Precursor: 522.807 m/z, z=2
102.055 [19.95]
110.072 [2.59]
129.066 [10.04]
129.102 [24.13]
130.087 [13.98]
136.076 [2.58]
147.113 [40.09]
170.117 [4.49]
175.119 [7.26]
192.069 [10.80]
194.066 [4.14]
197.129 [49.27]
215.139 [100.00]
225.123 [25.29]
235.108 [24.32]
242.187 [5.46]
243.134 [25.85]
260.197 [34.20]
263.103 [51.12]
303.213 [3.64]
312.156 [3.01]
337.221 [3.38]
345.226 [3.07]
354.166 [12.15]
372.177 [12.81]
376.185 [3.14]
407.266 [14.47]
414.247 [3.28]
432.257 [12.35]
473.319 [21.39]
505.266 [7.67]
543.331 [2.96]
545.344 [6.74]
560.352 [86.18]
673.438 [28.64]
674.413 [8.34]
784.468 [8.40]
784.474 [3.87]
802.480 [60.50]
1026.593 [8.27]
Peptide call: EIEISGIRK (0.99)
Modified residues: none
Molecular formula: C45H81N13O15
Calculated monoisotopic mass: 1043.5975 Da
Bonds covered: 6 of 8
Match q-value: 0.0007
Organism: Bacillus subtilis
Precursor neutral mass: 1043.599 Da
Order taken from the database: E1-I2, G6-I7
Ions assigned: 147.11: y1 +K, 303.21: y2 +R, 473.32: y4 +GI, 560.35: y5 +S, 673.44: y6 +I, 337.22: y6²⁺, 802.48: y7 +E, 243.13: b2 +EI, 372.18: b3 +E, 129.10: y1-H2O, 130.09: y1-NH3, 784.47: y7-H2O, 225.12: b2-H2O, 354.17: b3-H2O, 102.06: a1, 215.14: a2, 414.25: int SGIR

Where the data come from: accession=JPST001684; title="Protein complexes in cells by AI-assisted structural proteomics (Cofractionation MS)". Sample from Bacillus subtilis subsp. subtilis str. 168. Digested with trypsin. The instrument in this experiment was Q Exactive.